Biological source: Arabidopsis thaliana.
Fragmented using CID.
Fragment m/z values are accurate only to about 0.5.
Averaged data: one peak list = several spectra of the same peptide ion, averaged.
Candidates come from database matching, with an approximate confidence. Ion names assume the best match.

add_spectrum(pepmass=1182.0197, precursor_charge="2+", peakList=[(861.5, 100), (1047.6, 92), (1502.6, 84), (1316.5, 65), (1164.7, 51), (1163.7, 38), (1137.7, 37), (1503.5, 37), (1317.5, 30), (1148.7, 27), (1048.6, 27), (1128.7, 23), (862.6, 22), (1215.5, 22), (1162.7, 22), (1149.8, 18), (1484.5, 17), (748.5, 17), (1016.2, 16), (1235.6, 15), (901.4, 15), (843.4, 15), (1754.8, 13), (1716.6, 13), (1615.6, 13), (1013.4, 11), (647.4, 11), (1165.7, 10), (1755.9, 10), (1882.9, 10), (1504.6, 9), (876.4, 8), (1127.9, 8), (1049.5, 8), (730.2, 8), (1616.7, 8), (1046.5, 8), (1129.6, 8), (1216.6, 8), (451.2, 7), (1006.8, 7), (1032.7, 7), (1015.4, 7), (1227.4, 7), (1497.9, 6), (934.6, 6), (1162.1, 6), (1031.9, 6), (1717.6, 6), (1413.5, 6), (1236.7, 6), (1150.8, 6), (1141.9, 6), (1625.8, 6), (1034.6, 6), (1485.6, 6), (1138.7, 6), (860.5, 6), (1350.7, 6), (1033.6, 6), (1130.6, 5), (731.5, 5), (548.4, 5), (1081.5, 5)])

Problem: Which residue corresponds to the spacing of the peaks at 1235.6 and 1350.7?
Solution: The match is aspartate (D): gap 115.1, residue mass 115.0.

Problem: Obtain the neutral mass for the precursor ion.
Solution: Evaluating 2 × (m/z − 1.00728) gives 2362.025 Da.

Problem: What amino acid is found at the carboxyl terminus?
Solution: Alanine [A].

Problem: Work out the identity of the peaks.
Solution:
- 1013.4: y8
- 1215.5: y10
- 1316.5: y11
- 1502.6: y12
- 1615.6: y13
- 1716.6: y14
- 647.4: b3
- 748.5: b4
- 861.5: b5
- 1047.6: b6
- 1148.7: b7
- 1235.6: b8
- 1350.7: b9
- 1497.9: b10
- 1625.8: b11
- 1754.8: b12
- 1882.9: b13
- 1484.5: y12-H2O
- 730.2: b4-H2O
- 843.4: b5-H2O
- 862.6: b5 M+1
- 1048.6: b6 M+1
- 1149.8: b7 M+1
- 1216.6: y10 M+1
- 1236.7: b8 M+1
- 1317.5: y11 M+1
- 1503.5: y12 M+1
- 1616.7: y13 M+1
- 1717.6: y14 M+1
- 1755.9: b12 M+1

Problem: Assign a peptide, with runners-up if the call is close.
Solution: [iTRAQ8plex]-DNLTLWTSDM[Oxidation]QEQM[Oxidation]DEA
Conf.: high, 99%
Other contenders: n/a